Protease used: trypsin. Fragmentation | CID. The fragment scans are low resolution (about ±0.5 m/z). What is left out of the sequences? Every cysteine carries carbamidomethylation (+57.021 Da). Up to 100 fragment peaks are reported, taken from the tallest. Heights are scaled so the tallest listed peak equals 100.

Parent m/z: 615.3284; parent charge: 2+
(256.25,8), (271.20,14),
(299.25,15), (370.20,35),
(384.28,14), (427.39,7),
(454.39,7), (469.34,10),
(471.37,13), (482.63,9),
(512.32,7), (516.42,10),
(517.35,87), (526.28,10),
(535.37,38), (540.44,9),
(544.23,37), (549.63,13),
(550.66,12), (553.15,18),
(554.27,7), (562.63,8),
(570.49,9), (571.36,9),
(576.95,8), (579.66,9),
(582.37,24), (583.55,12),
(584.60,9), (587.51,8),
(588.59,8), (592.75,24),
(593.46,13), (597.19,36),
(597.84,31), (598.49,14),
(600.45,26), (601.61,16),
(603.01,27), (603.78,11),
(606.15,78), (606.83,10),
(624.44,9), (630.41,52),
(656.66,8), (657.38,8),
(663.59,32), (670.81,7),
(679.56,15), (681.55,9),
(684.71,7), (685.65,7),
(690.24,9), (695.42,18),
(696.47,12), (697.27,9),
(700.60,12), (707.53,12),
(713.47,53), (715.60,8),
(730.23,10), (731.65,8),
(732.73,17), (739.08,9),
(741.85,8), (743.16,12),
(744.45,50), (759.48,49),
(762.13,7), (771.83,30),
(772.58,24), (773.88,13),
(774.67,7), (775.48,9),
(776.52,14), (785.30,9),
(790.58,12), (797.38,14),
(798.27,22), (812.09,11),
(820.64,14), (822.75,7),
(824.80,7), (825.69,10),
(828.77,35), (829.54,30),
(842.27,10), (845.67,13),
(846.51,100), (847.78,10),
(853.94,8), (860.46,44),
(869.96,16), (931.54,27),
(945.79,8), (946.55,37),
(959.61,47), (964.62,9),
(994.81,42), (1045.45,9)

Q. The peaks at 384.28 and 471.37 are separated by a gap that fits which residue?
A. gap=87.09; residue=serine (S); residue mass=87.03

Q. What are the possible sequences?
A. AAQLSEIFANR[Label:13C(6)15N(4)]
Confidence in the match: firm

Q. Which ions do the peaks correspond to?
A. 271.20 = b3, 299.25 = y2, 370.20 = y3, 384.28 = b4, 454.39 = b5-NH3, 471.37 = b5, 517.35 = y4, 544.23 = y9 2+, 582.37 = b6-H2O, 583.55 = b6-H2O 13C, 600.45 = b6, 606.15 = parent-H2O 2+, 630.41 = y5, 695.42 = b7-H2O, 713.47 = b7, 759.48 = y6, 846.51 = y7, 860.46 = b8, 931.54 = b9, 959.61 = y8

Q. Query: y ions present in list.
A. y2, y3, y4, y5, y6, y7, y8 and y9.

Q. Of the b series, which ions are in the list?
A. b3, b4, b5, b6, b7, b8 and b9.